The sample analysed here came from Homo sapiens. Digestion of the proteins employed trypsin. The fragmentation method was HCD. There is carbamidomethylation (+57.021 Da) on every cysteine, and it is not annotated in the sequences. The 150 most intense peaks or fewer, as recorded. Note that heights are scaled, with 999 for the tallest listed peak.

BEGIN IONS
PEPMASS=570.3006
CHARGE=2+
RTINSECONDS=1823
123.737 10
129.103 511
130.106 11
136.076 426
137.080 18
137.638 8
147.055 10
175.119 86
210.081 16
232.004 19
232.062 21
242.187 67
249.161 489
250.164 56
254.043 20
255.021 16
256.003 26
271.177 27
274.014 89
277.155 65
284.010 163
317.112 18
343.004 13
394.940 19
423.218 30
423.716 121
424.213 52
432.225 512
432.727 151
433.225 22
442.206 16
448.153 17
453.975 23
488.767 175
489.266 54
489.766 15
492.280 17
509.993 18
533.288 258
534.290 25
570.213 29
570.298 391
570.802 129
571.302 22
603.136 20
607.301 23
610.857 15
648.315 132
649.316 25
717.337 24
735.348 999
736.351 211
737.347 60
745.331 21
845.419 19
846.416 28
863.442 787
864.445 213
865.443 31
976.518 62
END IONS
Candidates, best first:
#1 YLKSDNMIR (0.99)
Formula: C49H82N14O15S | Calculated mass: 1138.5805 Da | Precursor error: +5.4 ppm | Explained intensity: 84% | Protein: Protein-glutamine gamma-glutamyltransferase E (TGM3, Q08188) | Residues: 563-571 | Residues whose order the peaks leave open: N6-I8
Matched peaks: 175.119 [y1]; 533.288 [y4]; 648.315 [y5]; 735.348 [y6]; 863.442 [y7]; 432.225 [y7++]; 976.518 [y8]; 488.767 [y8++]; 277.155 [b2]; 492.280 [b4]; 271.177 [y2-NH3]; 717.337 [y6-H2O]; 846.416 [y7-NH3]; 423.218 [y7-H2O++]; 423.716 [y7-NH3++]; 249.161 [a2]; 570.298 [prec++]; 242.187 [LK internal]; 317.112 [SDN internal]; 448.153 [SDNM internal]; 136.076 [immonium Y]; 137.080 [immonium Y iso1]; 250.164 [a2 iso1]; 424.213 [y7-NH3++ iso1]; 432.727 [y7++ iso1]; 433.225 [y7++ iso2]; 489.266 [y8++ iso1]; 489.766 [y8++ iso2]; 534.290 [y4 iso1]; 570.802 [prec++ iso1]; 571.302 [prec++ iso2]; 649.316 [y5 iso1]; 736.351 [y6 iso1]; 737.347 [y6 iso2]; 864.445 [y7 iso1]; 865.443 [y7 iso2]